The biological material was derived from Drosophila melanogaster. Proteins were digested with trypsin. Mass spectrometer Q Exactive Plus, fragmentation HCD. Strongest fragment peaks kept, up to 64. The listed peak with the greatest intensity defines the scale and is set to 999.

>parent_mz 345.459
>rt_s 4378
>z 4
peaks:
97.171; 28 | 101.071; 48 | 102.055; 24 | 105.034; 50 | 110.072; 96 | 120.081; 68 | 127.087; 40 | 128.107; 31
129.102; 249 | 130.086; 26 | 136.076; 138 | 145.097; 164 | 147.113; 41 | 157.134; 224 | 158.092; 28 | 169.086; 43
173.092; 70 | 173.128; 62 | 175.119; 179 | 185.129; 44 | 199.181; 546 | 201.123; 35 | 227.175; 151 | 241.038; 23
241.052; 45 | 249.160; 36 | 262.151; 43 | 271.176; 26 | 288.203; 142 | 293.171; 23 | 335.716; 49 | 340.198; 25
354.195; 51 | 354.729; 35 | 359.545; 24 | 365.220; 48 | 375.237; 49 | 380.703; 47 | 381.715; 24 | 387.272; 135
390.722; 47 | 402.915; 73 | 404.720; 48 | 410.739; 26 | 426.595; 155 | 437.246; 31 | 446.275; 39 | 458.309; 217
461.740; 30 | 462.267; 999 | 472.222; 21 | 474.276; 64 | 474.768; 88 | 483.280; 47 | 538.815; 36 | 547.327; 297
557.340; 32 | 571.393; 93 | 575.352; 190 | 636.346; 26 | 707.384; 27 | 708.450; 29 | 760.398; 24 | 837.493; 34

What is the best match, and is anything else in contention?
TAIKQEHLAVLR, probability 99%

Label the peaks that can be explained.
175.119 y1
288.203 y2
387.272 y3
458.309 y4
571.393 y5
708.450 y6
354.729 y6(2+)
837.493 y7
483.280 y8(2+)
547.327 y9(2+)
365.220 y9(3+)
402.915 y10(3+)
426.595 y11(3+)
173.092 b2
404.720 b7(2+)
158.092 y1-NH3
271.176 y2-NH3
410.739 y7-NH3(2+)
474.276 y8-H2O(2+)
474.768 y8-NH3(2+)
538.815 y9-NH3(2+)
145.097 a2
101.071 Imm-Q
102.055 Imm-E
110.072 Imm-H

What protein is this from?
leucine--tRNA ligase (LeuRS, Q8MRF8), residues 649 to 660 (not unique: other genes encoding it, 1).

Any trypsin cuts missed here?
Missed cleavage count: 1; located after K4.